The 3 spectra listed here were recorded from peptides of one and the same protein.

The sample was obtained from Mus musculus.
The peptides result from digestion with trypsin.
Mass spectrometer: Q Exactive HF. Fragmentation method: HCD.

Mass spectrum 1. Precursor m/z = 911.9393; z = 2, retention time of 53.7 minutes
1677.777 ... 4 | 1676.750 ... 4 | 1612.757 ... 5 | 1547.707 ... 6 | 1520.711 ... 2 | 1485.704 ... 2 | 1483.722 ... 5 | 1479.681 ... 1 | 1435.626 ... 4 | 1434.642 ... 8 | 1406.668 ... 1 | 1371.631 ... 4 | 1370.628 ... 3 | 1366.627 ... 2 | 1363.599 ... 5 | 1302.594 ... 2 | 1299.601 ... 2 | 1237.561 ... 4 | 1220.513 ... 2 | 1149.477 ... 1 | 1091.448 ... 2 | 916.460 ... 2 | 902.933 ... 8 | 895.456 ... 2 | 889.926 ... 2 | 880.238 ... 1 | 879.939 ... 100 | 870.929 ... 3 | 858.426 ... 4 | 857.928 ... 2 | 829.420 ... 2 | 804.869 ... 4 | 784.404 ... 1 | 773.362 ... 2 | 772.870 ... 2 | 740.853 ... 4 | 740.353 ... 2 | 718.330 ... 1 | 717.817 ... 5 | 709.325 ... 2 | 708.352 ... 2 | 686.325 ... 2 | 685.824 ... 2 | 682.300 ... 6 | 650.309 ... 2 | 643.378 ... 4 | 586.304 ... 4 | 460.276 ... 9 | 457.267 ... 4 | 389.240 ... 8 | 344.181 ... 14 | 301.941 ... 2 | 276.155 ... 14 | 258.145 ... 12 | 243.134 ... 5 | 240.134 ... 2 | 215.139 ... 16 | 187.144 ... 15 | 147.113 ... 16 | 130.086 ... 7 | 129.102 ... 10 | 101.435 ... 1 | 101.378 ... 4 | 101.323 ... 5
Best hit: TLEIEACRGM(ox)NEALEK (prob. 99%)
Matched peaks:
129.102 y1-H2O
130.086 y1-NH3
147.113 y1
187.144 a2
215.139 b2
243.134 int(LE)
258.145 y2-H2O
276.155 y2
344.181 b3
389.240 y3
457.267 b4
460.276 y4
586.304 b5
682.300 b12^2+
686.325 y6-NH3
708.352 y13-CH4SO^2+
717.817 b13^2+
740.353 y13^2+
772.870 y14-CH4SO^2+
804.869 y14^2+
879.939 parent-CH4SO^2+
902.933 parent-H2O^2+
916.460 b8
1237.561 y11
1299.601 b12-CH4SO
1363.599 b12
1366.627 y12
1370.628 b13-CH4SO
1371.631 b13-CH4SO 13C
1434.642 b13
1479.681 y13
1483.722 b14-CH4SO
1547.707 b14
1612.757 b15-CH4SO
1676.750 b15

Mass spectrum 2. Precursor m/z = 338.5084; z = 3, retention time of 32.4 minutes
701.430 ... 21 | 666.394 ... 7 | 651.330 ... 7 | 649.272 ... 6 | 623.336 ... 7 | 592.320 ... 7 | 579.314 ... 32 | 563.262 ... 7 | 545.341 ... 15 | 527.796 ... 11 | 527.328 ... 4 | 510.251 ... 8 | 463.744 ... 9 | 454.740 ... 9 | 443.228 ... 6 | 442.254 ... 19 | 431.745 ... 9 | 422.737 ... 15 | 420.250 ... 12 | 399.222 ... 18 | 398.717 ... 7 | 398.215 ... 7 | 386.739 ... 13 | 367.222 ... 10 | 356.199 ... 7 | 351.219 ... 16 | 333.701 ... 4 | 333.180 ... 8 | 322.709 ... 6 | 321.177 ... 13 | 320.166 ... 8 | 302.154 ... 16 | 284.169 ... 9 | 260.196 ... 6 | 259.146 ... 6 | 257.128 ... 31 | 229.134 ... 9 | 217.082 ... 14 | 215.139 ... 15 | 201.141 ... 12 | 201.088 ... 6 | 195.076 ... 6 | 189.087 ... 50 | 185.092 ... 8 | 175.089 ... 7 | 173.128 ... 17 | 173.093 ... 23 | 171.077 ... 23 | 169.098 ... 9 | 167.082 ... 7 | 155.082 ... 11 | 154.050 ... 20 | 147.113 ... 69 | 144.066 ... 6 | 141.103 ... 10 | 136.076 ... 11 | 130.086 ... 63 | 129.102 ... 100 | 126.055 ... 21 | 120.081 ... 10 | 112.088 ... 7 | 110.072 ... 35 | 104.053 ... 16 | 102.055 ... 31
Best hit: SEM(ox)ARYLK (prob. 95%)
Matched peaks:
102.055 E immonium
104.053 M immonium
112.088 R-NH3 immonium
129.102 y1-H2O
130.086 y1-NH3
136.076 Y immonium
147.113 y1
189.087 a2
217.082 b2
260.196 y2
367.222 y6-CH4SO^2+
399.222 y6^2+
431.745 y7-CH4SO^2+
454.740 y7-H2O^2+
463.744 y7^2+

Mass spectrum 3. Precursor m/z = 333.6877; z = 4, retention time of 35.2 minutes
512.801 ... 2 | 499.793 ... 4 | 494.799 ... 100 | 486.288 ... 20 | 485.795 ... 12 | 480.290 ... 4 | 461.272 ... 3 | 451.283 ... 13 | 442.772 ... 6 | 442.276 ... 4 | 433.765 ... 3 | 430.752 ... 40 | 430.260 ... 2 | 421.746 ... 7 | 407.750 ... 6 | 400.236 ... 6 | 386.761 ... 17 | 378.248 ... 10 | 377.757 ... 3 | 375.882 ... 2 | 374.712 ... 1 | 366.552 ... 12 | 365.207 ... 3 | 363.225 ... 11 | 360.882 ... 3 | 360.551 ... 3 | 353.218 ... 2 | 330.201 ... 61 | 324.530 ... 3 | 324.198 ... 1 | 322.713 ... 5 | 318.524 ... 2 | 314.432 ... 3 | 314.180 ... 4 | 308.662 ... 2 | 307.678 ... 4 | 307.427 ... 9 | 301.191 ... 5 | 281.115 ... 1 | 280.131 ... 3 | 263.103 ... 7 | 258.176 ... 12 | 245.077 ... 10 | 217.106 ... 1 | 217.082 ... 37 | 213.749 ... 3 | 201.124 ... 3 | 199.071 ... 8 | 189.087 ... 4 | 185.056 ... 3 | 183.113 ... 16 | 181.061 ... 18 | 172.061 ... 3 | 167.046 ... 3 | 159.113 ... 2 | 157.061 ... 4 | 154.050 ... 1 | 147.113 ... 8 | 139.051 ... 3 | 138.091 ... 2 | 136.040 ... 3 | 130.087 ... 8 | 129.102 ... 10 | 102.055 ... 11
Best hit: DEVSESRRLLK (prob. 95%)
Matched peaks:
102.055 E immonium
129.102 y1-H2O
130.087 y1-NH3
147.113 y1
217.082 a2
245.077 b2
258.176 y6^3+
301.191 y7^3+
330.201 y8^3+
363.225 y9^3+
377.757 y6-H2O^2+
378.248 y6-NH3^2+
386.761 y6^2+
442.276 y7-H2O^2+
442.772 y7-NH3^2+
451.283 y7^2+
485.795 y8-H2O^2+
486.288 y8-NH3^2+
494.799 y8^2+

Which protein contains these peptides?
Neurofilament light polypeptide (Nefl, P08551).

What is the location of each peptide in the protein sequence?
DEVSESRRLLK (304-314), TLEIEACRGMNEALEK (317-332), SEMARYLK (364-371).

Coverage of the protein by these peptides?
35 of 543 residues covered (6%).